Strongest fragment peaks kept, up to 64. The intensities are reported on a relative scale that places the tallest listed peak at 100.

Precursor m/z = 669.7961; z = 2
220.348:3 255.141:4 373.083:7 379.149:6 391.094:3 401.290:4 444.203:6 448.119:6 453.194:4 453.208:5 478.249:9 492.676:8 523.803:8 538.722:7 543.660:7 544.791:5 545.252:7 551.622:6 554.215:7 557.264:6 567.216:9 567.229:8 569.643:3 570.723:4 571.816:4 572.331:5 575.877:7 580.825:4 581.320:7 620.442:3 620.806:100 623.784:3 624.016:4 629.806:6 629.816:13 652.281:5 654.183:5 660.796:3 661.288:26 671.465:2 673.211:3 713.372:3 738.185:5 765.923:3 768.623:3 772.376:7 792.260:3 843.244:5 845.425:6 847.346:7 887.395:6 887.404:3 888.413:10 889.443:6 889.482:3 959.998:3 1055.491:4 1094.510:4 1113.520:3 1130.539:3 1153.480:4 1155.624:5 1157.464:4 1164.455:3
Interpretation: KGS[Phospho]VDQY[Phospho]LLR
ID confidence: confident, 99%
Calculated monoisotopic mass: 1337.5782 Da | Explained intensity: 39% | Backbone bonds with an ion: 5 of 9 | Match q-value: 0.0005
Explained peaks:
255.14	b3-H3PO4
401.29	y3
444.20	y6++
567.22	b5
620.81	prec-H3PO4++
660.80	prec-H2O++
661.29	prec-NH3++
772.38	y5
887.40	y6
1055.49	y8-H3PO4
1153.48	y8
1164.46	b9

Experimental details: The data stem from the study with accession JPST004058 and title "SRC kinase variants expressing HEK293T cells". The sample analysed here came from Homo sapiens. Recorded for this sample: strain: HEK293T; material: cell lysate; extract: TiO2 phosphopeptide enrichment. enzyme=trypsin.